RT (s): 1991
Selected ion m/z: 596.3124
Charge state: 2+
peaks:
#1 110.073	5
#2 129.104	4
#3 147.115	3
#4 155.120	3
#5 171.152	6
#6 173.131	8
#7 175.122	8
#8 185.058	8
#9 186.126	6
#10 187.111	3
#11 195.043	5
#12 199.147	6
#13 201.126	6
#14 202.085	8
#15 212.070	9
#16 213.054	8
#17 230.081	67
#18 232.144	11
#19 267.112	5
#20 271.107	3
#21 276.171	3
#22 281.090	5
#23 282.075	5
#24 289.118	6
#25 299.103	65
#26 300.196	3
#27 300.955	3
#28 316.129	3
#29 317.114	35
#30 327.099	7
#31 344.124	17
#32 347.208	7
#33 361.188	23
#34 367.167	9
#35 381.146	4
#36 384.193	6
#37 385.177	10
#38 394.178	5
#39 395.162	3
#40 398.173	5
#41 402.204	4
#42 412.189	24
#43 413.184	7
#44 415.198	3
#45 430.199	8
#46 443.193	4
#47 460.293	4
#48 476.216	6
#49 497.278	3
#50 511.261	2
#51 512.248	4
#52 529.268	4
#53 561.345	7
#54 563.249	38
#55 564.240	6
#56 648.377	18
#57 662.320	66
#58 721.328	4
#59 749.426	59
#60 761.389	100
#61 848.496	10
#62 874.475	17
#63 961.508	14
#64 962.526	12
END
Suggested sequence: DNNVTSTIATR (near certain)
Mods: none; Chemical formula: C47H82N16O20; Calculated monoisotopic mass: 1190.5891 Da; Precursor mass error: +17.7 ppm; Share of listed intensity explained: 29%; Backbone bonds with an ion: 9 of 10
What each peak is: y1 175.12, y2 276.17, y3 347.21, y4 460.29, y5 561.35, y6 648.38, y7 749.43, y8 848.50, b2 230.08, b3 344.12, b4 443.19, b2-H2O 212.07, b2-NH3 213.05, b3-NH3 327.10, a2 202.09, a3 316.13, a4 415.20, internal-NVTS 402.20
Looks chimeric with: DNSIVVSDEGR [z=2] - y2 232.14, b3 317.11, y3 361.19, b4 430.20, y4 476.22, b5 529.27, y5 563.25, y6 662.32, y7 761.39, y8 874.48, y9 961.51

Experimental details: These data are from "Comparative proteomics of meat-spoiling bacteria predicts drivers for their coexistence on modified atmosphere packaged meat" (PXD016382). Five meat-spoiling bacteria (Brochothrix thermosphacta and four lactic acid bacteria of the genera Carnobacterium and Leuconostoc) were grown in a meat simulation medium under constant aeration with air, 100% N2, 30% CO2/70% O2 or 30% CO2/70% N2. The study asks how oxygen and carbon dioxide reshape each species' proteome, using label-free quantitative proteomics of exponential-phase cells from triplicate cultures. Sample conditions: material: bacterial cells; medium: meat simulation medium; time: exponential growth phase. The protease here was trypsin. The instrument was Q Exactive HF-X, and the fragmentation method was HCD.